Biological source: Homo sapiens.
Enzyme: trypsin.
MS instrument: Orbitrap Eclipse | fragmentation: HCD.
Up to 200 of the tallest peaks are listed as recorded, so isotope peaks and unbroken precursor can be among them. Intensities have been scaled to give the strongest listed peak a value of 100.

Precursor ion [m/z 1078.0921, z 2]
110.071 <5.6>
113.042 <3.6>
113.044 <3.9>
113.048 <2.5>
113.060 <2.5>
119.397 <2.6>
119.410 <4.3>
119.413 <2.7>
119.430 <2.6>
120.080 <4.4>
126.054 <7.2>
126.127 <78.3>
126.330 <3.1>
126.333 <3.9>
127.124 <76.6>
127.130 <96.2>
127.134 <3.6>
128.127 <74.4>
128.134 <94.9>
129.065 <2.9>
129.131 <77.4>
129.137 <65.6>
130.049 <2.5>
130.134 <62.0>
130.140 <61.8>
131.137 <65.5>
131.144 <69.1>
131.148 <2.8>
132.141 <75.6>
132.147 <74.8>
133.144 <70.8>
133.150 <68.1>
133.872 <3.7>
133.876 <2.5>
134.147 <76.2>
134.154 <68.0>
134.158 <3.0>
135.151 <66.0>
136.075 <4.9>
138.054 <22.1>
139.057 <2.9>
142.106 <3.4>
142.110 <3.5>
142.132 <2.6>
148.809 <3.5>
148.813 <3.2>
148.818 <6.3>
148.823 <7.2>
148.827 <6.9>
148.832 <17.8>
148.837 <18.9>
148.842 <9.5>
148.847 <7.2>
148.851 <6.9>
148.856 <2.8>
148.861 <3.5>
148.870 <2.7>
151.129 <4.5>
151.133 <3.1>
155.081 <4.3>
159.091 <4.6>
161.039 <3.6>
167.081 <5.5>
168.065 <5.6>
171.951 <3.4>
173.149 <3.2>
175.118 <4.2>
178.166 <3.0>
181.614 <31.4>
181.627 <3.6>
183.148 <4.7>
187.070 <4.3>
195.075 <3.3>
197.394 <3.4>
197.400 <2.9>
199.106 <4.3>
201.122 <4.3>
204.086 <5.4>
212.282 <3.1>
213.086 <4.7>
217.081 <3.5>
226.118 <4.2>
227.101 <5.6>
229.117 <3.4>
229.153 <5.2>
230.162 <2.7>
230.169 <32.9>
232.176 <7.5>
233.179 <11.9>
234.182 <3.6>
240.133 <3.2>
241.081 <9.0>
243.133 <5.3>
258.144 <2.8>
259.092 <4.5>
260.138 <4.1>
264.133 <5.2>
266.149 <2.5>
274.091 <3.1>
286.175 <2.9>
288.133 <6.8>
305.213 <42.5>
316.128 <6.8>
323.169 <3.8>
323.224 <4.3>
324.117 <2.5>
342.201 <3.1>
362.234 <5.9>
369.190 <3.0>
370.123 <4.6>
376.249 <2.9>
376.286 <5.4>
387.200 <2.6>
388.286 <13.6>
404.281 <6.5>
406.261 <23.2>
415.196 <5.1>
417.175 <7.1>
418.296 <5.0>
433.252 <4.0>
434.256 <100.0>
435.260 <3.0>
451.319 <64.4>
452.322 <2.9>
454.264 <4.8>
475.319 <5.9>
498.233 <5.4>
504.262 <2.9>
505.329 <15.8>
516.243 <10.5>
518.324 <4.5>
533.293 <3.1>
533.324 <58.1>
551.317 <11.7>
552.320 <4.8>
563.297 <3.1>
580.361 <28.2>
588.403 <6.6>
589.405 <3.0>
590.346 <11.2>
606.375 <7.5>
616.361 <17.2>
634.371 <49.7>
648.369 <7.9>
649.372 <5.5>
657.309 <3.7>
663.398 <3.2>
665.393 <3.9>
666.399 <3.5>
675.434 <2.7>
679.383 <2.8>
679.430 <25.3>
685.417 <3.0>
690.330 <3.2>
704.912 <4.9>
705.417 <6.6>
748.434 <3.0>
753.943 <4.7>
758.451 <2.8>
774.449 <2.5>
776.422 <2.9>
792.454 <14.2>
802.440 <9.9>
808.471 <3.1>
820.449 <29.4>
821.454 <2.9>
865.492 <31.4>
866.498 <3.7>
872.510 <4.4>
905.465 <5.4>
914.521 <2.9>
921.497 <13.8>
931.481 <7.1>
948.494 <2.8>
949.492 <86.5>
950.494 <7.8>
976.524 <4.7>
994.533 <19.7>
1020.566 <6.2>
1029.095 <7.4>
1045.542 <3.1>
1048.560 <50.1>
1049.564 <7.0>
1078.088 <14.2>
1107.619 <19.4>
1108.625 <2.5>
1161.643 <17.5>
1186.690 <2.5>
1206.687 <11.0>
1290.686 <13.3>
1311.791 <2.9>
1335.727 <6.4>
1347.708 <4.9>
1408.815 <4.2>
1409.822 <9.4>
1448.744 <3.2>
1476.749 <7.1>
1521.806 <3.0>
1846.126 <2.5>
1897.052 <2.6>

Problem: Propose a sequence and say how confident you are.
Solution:
1. [TMTpro]-EVTWEVLEGEVEK[TMTpro] | 99%

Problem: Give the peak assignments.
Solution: 451.319 y1; 580.361 y2; 679.430 y3; 808.471 y4; 865.492 y5; 994.533 y6; 1107.619 y7; 1206.687 y8; 1335.727 y9; 1521.806 y10; 434.256 b1; 533.324 b2; 634.371 b3; 820.449 b4; 949.492 b5; 1048.560 b6; 1161.643 b7; 1290.686 b8; 1347.708 b9; 1476.749 b10; 976.524 y6-H2O; 616.361 b3-H2O; 802.440 b4-H2O; 931.481 b5-H2O; 406.261 a1; 505.329 a2; 606.375 a3; 792.454 a4; 921.497 a5; 1020.566 a6; 1078.088 precursor^2+; 187.070 internal-EG; 201.122 internal-VT; 229.117 internal-EV; 243.133 internal-LE; 260.138 internal-TW-CO; 288.133 internal-TW; 316.128 internal-WE; 342.201 internal-EVL; 369.190 internal-VTW-H2O; 387.200 internal-VTW; 415.196 internal-WEV; 417.175 internal-TWE; 516.243 internal-VTWE; 159.091 imm(W); 305.213 tag ion; 126.127 reporter ion; 127.124 reporter ion; 127.130 reporter ion; 127.134 reporter ion; 128.127 reporter ion; 128.134 reporter ion; 129.131 reporter ion; 129.137 reporter ion; 130.134 reporter ion; 130.140 reporter ion; 131.137 reporter ion; 131.144 reporter ion; 131.148 reporter ion; 132.141 reporter ion; 132.147 reporter ion; 133.144 reporter ion; 133.150 reporter ion; 134.147 reporter ion; 134.154 reporter ion; 134.158 reporter ion; 135.151 reporter ion; 435.260 b1 M+1; 452.322 y1 M+1; 821.454 b4 M+1; 866.498 y5 M+1; 950.494 b5 M+1; 1049.564 b6 M+1; 1108.625 y7 M+1

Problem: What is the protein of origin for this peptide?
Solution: Lupus La protein (SSB, P05455), residues 300 to 312.

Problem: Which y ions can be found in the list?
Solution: y1, y2, y3, y4, y5, y6, y7, y8, y9 and y10.

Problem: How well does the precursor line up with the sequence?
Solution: Error -0.4 ppm vs. calculated m/z 1078.0925.

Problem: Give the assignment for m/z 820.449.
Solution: It is b4 at m/z 820.449: the first 4 residues (EVTW), charge 1+.